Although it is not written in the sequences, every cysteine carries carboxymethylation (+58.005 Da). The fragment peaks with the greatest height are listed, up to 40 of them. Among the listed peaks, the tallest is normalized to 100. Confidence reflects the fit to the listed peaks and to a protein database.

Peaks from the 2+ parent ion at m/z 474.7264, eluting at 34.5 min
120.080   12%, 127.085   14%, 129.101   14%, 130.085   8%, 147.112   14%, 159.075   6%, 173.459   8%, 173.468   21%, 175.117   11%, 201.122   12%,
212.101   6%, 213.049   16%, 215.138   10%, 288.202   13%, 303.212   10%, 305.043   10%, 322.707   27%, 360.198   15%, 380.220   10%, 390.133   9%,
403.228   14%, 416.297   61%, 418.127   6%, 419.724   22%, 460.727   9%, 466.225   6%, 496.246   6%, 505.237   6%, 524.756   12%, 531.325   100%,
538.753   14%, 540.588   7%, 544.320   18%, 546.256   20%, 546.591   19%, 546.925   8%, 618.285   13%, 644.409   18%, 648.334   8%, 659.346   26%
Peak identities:
147.112  y1 +K
303.212  y2 +R
416.297  y3 +I
531.325  y4 +D
644.409  y5 +I
322.707  y5(2+)
380.220  y6(2+) +D
305.043  b2 +[Formyl]-CD
418.127  b3 +I
129.101  y1-H2O
130.085  y1-NH3
390.133  a3
Possible identities:
1. [Formyl]-CDIDIRK (0.90)
Modifications: formylation on the N-terminus; Elemental formula: C38H65N11O15S; Calculated mass: 947.4382 Da; Backbone bonds with an ion: 6 of 6; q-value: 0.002

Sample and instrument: Derived from Sus scrofa. Enzyme: trypsin. Which instrument? Orbitrap Fusion.